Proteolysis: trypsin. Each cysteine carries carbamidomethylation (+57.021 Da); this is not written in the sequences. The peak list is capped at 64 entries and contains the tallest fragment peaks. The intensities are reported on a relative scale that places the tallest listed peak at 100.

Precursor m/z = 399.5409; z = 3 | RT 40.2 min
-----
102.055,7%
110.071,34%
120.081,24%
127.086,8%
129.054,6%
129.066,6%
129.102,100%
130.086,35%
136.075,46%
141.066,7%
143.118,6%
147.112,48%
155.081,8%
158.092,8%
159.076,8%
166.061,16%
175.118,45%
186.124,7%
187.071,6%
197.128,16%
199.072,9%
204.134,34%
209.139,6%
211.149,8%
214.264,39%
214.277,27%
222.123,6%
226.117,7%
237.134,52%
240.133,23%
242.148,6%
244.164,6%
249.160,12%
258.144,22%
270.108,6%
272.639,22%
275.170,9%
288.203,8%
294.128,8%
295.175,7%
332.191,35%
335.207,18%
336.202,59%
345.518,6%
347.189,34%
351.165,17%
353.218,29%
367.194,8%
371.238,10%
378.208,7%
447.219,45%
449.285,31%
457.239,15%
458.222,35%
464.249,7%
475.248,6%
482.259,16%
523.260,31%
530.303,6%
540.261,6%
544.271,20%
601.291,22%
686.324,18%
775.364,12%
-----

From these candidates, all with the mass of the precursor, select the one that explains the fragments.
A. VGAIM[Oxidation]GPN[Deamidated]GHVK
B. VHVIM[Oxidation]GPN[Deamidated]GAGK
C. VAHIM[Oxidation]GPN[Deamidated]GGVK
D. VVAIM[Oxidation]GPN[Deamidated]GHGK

B

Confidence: confident
Fragment ions:
110.071 immonium H
129.102 y1-H2O
130.086 y1-NH3
147.112 y1
186.124 y2-H2O
204.134 y2
209.139 a2
237.134 b2
258.144 y3-NH3
270.108 int. GPN[Deamidated]
272.639 y6++
275.170 y3
332.191 y4
336.202 b3
378.208 precursor-CH4SO+++
447.219 y5
449.285 b4
544.271 y6
601.291 y7